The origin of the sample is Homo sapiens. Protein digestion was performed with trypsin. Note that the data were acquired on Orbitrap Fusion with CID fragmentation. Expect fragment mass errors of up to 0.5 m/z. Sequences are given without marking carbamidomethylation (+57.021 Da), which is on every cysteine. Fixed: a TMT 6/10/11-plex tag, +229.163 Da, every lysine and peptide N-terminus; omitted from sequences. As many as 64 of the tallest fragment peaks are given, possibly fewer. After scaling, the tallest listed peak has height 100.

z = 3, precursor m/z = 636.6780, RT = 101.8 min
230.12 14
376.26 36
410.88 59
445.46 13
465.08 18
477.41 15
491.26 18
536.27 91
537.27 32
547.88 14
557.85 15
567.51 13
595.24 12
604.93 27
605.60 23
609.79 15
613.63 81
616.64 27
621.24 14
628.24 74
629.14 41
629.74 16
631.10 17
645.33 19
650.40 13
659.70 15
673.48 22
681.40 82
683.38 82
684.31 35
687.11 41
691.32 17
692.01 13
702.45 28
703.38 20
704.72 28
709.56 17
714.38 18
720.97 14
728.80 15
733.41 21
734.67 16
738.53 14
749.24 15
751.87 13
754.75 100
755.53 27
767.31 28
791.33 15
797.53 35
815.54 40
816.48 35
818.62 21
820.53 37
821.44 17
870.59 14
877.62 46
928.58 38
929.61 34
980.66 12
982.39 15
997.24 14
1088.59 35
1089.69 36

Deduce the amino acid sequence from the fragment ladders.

Given a precursor m/z of 636.6780 and a charge of 3+, the neutral mass equals 1907.012 Da.

y ions: C-terminus first, starting mass water plus a proton (19.018):
y1 376.26: +357.24 = K(+229.16)
y2 536.27: +160.01 = C(+57.02)
y3 683.38: +147.11 = F
y4 820.53: +137.15 = H
Gap between the last y ion and the whole peptide (MH+): 1087.49 = residues left unassigned

Series: b; read from: N-terminus; start: a proton (1.007):
b(n) 645.33: +644.32 = residues left unassigned
b(n) 702.45: +57.12 = G
b(n) 815.54: +113.09 = L/I
b(n) 928.58: +113.04 = L/I
b(n) 1088.59: +160.01 = C(+57.02)

What the steps support is [644.32 Da]GLLCHFCK; they leave the rest open. Leu and Ile weigh the same, so both are written L.

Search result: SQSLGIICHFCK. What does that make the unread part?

Gap 644.32 -> (+229.16)-SQSL (644.370)
Calculated mass 1907.016 Da; observed 1907.012 Da.

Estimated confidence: 0.99
Fragment ions: 376.26 [y1] | 410.88 [y4(2+)] | 465.08 [b7(2+)] | 536.27 [y2] | 537.27 [y2 isotope] | 613.63 [b9(2+)] | 645.33 [b4] | 683.38 [y3] | 684.31 [y3 isotope] | 687.11 [b10(2+)] | 702.45 [b5] | 815.54 [b6] | 820.53 [y4] | 821.44 [y4 isotope] | 928.58 [b7] | 1088.59 [b8]